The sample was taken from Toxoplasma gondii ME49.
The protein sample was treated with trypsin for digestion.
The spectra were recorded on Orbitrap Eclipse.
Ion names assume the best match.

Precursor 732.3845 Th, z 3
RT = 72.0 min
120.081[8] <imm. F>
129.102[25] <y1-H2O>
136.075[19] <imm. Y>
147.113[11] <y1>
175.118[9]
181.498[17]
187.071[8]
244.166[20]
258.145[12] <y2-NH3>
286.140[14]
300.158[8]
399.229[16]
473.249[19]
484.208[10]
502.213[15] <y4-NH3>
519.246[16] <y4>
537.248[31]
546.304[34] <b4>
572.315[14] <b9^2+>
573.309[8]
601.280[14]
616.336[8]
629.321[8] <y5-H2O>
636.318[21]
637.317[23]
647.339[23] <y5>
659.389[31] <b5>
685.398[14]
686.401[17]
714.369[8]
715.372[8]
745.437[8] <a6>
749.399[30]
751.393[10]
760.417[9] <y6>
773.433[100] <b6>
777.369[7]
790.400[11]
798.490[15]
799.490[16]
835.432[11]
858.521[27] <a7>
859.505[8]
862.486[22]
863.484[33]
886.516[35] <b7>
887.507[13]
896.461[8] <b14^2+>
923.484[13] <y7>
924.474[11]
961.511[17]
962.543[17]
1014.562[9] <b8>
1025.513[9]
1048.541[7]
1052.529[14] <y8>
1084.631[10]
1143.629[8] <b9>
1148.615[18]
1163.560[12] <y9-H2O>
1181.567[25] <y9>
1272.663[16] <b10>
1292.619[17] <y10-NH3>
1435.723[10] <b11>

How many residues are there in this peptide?
Length: 17 residues.

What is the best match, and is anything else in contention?
RLEFLNIQEEYIKDEQK (very high)

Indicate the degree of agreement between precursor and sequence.
The expected m/z is 732.3829, making the error +2.1 ppm.

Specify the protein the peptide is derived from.
26S proteasome regulatory subunit 6b, putative (TGME49_229950, A0A125YVJ7), residues 40 to 56.

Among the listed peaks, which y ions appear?
y1, y4, y5, y6, y7, y8 and y9.

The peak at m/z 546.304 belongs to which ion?
What appears at m/z 546.304 is b4, namely the first 4 residues (RLEF), charge 1+.